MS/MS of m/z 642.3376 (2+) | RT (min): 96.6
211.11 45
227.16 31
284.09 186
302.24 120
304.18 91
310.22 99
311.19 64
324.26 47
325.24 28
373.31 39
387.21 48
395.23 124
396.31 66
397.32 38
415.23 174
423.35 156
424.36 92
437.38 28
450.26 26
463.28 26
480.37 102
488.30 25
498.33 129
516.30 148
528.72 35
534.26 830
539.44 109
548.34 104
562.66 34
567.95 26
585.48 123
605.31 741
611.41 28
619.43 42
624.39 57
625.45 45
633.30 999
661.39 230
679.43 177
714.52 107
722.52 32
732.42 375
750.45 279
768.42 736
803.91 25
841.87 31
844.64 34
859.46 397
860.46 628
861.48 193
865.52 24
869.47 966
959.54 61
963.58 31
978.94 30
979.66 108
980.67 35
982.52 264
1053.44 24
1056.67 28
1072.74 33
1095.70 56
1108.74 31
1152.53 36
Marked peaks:
437.38  y3 +FDR
534.26  y4 +P
605.31  y5 +A
768.42  y6 +Y
869.47  y7 +T
982.52  y8 +L
1095.70  y9 +L
548.34  y9++
302.24  b3 +STL
415.23  b4 +L
516.30  b5 +T
679.43  b6 +Y
750.45  b7 +A
539.44  y9-H2O++
284.09  b3-H2O
498.33  b5-H2O
661.39  b6-H2O
732.42  b7-H2O
387.21  a4
488.30  a5
722.52  a7
633.30  parent-H2O++
Best hit: STLLTYAPFDR (confident, 99%)
Modified residues: none; Formula: C59H90N14O18; Precursor mass error: +3.8 ppm; Intensity explained: 67%; Taxon: Bacillus subtilis

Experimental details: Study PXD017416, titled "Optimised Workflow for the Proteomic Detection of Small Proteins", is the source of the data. organism=Bacillus subtilis subsp. subtilis str. 168. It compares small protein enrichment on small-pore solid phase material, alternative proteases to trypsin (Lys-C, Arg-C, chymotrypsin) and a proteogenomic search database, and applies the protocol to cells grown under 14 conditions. The protease used was trypsin. The data were collected using CID fragmentation. Fragments were measured at unit resolution, so match them within 0.5 m/z.